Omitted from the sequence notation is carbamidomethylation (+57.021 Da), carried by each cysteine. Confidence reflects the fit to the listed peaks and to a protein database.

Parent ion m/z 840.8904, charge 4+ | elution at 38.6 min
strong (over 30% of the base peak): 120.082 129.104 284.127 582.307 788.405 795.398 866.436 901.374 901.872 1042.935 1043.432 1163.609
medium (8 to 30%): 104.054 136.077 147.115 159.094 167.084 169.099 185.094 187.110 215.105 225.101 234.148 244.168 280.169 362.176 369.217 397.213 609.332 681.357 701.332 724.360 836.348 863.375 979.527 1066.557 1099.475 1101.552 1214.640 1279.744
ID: LEKSHCIAEVENDEM[+15.9949]PADLPSLAADFVESK
Confidence: probable
Source protein: Albumin (ALB, P02768)
Location: 308-337
Taxon: Homo sapiens
Neutral mass: 3359.532 Da
Residues whose order the peaks leave open: L1-L19, F26-E28
Ions assigned: 104.054 [imm. M], 120.082 [imm. F], 129.104 [y1-H2O], 147.115 [y1], 167.084 [PS-H2O internal], 169.099 [PA internal], 185.094 [PS internal], 225.101 [SH internal], 234.148 [y2], 284.127 [PAD internal], 362.176 [DFV internal], 369.217 [PSLA internal], 397.213 [PADL internal], 582.307 [y11++], 609.332 [y5], 724.360 [y6], 795.398 [y7], 866.436 [y8], 979.527 [y9], 1066.557 [y10], 1163.609 [y11]

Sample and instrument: Sampled organism(s): Homo sapiens. Recorded for this sample: material: blood plasma; clinical group: obesity; extract: undepleted plasma digest. The spectra were recorded with HCD fragmentation.